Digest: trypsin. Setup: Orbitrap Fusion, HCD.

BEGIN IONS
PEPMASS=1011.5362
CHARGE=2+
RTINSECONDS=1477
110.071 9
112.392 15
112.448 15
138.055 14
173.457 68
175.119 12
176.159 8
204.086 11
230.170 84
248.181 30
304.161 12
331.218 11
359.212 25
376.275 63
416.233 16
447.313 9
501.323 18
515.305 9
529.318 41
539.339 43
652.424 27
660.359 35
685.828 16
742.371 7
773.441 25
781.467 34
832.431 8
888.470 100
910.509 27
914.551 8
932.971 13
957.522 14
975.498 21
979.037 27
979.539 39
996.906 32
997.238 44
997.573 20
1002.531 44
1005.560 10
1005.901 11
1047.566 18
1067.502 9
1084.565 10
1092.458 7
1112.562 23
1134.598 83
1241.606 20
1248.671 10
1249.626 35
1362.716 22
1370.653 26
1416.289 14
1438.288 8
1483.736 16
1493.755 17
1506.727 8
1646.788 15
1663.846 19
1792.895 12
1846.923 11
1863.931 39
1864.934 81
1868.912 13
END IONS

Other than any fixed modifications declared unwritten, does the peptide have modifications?
Yes, the peptide carries a TMT 6/10/11-plex tag on the N-terminus and a TMT 6/10/11-plex tag on K13.

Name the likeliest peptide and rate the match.
(tmt)-EGLMLDSHEELYK(tmt)
Reliability: very strong, 99%

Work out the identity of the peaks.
{"immonium H": 110.07, "whole tag": 230.17, "a1": 331.22, "b1": 359.21, "y1": 376.28, "b2": 416.23, "a3": 501.32, "b3": 529.32, "y2": 539.34, "y3": 652.42, "b4": 660.36, "b10^2": 685.83, "b11^2": 742.37, "b5": 773.44, "y4": 781.47, "y12^2": 832.43, "b6": 888.47, "y5": 910.51, "b7": 975.50, "precursor-H2O^2": 1002.53, "y6": 1047.57, "a8": 1084.57, "b8": 1112.56, "y7": 1134.60, "b9": 1241.61, "y8": 1249.63, "y9": 1362.72, "b10": 1370.65, "b11": 1483.74, "y10": 1493.76, "b12": 1646.79, "y12": 1663.85}

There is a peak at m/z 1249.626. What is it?
The ion y8 accounts for m/z 1249.626: the last 8 residues (DSHEELYK), charge 1+.

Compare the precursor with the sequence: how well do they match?
The error is +1.6 ppm, given a calculated m/z of 1011.5345.

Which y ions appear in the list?
y1, y2, y3, y4, y5, y6, y7, y8, y9, y10 and y12.